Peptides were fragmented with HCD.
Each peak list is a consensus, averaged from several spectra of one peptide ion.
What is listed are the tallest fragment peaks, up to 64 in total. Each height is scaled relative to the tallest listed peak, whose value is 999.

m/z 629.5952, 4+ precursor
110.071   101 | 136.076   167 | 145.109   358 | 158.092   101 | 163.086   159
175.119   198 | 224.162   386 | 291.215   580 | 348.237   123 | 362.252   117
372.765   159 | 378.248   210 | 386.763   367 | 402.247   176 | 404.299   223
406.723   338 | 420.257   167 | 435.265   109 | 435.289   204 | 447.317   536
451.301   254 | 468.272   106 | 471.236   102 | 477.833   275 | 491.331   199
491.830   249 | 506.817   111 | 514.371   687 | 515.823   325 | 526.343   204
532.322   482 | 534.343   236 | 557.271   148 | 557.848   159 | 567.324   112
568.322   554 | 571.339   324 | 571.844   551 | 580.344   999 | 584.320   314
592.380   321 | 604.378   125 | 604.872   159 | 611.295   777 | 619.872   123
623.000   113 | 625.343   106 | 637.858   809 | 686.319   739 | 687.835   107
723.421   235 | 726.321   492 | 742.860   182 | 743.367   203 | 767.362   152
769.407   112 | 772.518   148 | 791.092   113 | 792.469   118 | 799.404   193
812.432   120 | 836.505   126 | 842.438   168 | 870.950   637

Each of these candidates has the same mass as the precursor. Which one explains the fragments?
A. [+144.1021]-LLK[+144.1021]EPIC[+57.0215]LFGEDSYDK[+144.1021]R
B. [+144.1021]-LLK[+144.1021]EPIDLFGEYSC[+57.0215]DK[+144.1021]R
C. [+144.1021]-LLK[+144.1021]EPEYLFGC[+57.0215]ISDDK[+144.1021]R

Pick A, [+144.1021]-LLK[+144.1021]EPIC[+57.0215]LFGEDSYDK[+144.1021]R.

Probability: 99%
Fragment ions: b7 2+ (571.844), y2 (447.317), y2 2+ (224.162), b4 2+ (386.763), intact tag (145.109), y5 2+ (406.723), b6 2+ (491.830), b4-NH3 2+ (378.248), b5 2+ (435.289), y1 (175.119), Y immonium (136.076), y11 2+ (767.362), b4 (772.518), y8 2+ (557.271), b8-NH3 2+ (619.872), y5 (812.432), precursor-NH3 4+ (625.343), y1-NH3 (158.092)